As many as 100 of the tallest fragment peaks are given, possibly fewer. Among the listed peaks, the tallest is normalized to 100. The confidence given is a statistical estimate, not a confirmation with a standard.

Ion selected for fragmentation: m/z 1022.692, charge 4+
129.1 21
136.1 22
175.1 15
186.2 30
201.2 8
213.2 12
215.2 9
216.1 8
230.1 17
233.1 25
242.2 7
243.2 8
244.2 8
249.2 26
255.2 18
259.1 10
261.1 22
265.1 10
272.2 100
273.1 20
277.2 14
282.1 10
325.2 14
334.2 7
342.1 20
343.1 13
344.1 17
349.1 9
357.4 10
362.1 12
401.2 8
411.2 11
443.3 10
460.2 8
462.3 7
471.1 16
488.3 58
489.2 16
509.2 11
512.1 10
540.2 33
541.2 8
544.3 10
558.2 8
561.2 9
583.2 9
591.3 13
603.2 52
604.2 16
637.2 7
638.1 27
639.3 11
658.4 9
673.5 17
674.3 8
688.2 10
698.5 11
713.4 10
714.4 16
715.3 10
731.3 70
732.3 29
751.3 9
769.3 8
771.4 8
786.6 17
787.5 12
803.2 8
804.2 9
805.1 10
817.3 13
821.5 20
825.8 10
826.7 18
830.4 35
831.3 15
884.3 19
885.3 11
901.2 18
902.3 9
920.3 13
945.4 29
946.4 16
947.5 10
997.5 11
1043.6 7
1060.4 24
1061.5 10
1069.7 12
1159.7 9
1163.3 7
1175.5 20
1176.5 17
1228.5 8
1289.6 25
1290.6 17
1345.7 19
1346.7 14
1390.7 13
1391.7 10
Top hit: IYGKPVQEEDADIDNLPS(+79.97)DEEPYTNDDDVQDSEPR
ID confidence: good
Other possibilities: IYGKPVQEEDADIDNLPSDEEPY(+79.97)TNDDDVQDSEPR, speculative; IYGKPVQEEDADIDNLPSDEEPYT(+79.97)NDDDVQDSEPR, speculative
The doubt is over which residue is modified.
Calculated monoisotopic mass: 4086.7015 Da; Share of listed intensity explained: 51%; Bond coverage: 20 of 34; Protein's organism: Saccharomyces cerevisiae; Order taken from the database: I1-Y2, P5-V6, E8-D12, I13-L16, P17-E21, P22-Y23
Marked peaks, assuming the first: 136.1 imm(Y); 175.1 y1; 201.2 y3(2+); 249.2 a2; 255.2 y2-NH3; 259.1 b2-H2O; 272.2 y2; 277.2 b2; 334.2 b3; 401.2 y3; 462.3 b4; 488.3 y4; 489.2 y4 M+1; 603.2 y5; 604.2 y5 M+1; 658.4 b6; 673.5 b12(2+); 713.4 y6-H2O; 731.3 y6; 732.3 y6 M+1; 786.6 b7; 825.8 y14(2+); 830.4 y7; 831.3 y7 M+1; 901.2 b16(2+); 945.4 y8; 946.4 y8 M+1; 1043.6 y9-NH3; 1060.4 y9; 1061.5 y9 M+1; 1175.5 y10; 1176.5 y10 M+1; 1289.6 y11; 1290.6 y11 M+1; 1345.7 b12; 1346.7 b12 M+1; 1390.7 y12; 1391.7 y12 M+1

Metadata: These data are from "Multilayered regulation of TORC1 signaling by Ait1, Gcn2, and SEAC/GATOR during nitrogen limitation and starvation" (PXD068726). The sample analysed here came from Saccharomyces cerevisiae. The digestion used trypsin. Acquired on Orbitrap Fusion Lumos. Fragment m/z values are accurate only to about 0.5.